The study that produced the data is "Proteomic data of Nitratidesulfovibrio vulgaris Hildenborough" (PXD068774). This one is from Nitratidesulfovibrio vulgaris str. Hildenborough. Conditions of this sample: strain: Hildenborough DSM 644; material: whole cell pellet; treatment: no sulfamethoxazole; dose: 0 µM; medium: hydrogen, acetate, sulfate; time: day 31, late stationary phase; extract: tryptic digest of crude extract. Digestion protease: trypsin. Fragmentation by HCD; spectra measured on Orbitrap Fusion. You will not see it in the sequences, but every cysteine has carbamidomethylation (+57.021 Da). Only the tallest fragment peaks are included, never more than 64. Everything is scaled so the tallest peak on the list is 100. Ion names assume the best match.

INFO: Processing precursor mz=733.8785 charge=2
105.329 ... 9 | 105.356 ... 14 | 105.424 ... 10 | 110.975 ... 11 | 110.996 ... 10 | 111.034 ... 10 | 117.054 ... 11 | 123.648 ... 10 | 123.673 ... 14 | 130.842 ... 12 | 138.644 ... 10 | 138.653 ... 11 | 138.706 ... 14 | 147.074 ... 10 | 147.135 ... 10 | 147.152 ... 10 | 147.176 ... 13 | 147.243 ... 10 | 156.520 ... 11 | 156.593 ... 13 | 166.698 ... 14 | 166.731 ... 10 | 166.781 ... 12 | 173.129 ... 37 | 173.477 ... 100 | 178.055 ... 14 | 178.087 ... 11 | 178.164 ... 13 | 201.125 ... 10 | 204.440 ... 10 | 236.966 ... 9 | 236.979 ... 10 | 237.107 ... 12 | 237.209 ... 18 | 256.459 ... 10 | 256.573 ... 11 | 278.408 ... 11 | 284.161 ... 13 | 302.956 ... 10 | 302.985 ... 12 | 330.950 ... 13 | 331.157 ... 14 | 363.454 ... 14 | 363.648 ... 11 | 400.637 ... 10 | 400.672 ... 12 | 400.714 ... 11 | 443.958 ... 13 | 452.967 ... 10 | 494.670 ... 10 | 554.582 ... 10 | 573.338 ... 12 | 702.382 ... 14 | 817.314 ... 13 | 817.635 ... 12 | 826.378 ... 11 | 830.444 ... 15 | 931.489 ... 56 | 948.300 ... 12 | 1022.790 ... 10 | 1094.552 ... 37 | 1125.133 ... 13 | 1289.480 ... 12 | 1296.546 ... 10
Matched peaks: 573.338 y5, 702.382 y6, 830.444 y7, 931.489 y8, 1094.552 y9, 201.125 b2, 284.161 b3-H2O, 173.129 a2
Match: SLTAYTQEEVVAR
Estimated probability: 99%
Lower-ranked matches: none close
Chemical formula: C63H103N17O23
Monoisotopic mass: 1465.7413 Da
Intensity explained: 21%
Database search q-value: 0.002
From protein: Ferrous iron transport protein B (feoB, Q728N2)
Taxon: Nitratidesulfovibrio vulgaris
Observed mass: 1465.742 Da